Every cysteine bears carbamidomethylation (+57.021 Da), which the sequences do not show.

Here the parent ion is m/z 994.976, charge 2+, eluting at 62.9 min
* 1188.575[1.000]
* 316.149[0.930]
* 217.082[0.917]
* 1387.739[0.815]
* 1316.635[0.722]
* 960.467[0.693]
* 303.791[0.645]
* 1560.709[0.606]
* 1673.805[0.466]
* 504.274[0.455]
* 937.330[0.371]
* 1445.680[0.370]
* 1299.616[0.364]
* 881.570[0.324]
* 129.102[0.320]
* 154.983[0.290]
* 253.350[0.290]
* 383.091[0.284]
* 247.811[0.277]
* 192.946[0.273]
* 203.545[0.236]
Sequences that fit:
1. SEVLDEQDINNLDESLR 99%
Mods: none; Theoretical neutral mass: 1987.9334 Da; Matched intensity: 61%; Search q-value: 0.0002; Observed mass: 1987.937 Da; Order taken from the database: S1-E2, D8-I9, N10-D13, E14-R17
Explained peaks:
* 504.27 = y4
* 960.47 = y8
* 1188.58 = y10
* 1316.64 = y11
* 1445.68 = y12
* 1560.71 = y13
* 1673.81 = y14
* 217.08 = b2
* 316.15 = b3
* 1299.62 = y11-NH3

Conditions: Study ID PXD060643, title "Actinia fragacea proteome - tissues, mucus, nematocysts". The material is from Actinia fragacea. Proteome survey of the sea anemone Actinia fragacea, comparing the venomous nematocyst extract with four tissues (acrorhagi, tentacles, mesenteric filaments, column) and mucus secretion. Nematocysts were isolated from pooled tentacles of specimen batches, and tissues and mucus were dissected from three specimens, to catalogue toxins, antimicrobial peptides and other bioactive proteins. Sample conditions: material: nematocysts; extract: SDT buffer protein extract, trypsin digest. For digestion, trypsin was used. Measurements were performed with Q Exactive HF as the instrument.